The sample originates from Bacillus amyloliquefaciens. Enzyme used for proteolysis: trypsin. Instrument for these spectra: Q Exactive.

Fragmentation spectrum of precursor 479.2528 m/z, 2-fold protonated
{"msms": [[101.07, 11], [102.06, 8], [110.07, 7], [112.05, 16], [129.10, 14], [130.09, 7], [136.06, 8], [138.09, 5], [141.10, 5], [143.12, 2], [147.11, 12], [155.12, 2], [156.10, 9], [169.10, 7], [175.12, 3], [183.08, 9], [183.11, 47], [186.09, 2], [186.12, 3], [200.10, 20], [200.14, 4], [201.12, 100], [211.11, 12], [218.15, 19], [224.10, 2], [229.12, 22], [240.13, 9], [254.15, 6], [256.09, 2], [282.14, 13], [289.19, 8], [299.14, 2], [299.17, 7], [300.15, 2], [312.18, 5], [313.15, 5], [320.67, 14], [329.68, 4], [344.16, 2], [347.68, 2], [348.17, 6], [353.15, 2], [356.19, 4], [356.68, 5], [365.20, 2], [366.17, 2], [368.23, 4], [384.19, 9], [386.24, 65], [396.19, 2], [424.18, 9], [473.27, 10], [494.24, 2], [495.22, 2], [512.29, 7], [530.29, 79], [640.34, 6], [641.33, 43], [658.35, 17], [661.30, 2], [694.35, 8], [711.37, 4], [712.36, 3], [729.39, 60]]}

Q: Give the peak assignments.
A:
y1 +K	147.11
y2 +A	218.15
y3 +A	289.19
y4 +P	386.24
y5 +S	473.27
y6 +G	530.29
y7 +Q	658.35
y7 2+	329.68
y8 +A	729.39
y8 2+	365.20
b2 +EV	229.12
b3 +A	300.15
y1-H2O	129.10
y1-NH3	130.09
y2-H2O	200.14
y4-H2O	368.23
y7-H2O	640.34
y7-NH3	641.33
y7-H2O 2+	320.67
y8-H2O	711.37
y8-NH3	712.36
y8-H2O 2+	356.19
y8-NH3 2+	356.68
b2-H2O	211.11
b3-H2O	282.14
a1	102.06
a2	201.12
internal PA-CO	141.10
internal PA	169.10
internal QG	186.09
internal AQ	200.10
internal PAA	240.13
internal VAQ	299.17
internal GSPA	313.15
internal AQGS	344.16
imm. Q	101.07

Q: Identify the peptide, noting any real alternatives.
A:
1. EVAQGSPAAK (prob. 0.99)

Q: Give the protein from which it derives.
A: Serine protease (BKP66_02980, A0AAP7TCV4), residues 379 to 388 (other genes whose proteins hold it: 1).

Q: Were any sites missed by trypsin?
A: Missed sites: 0.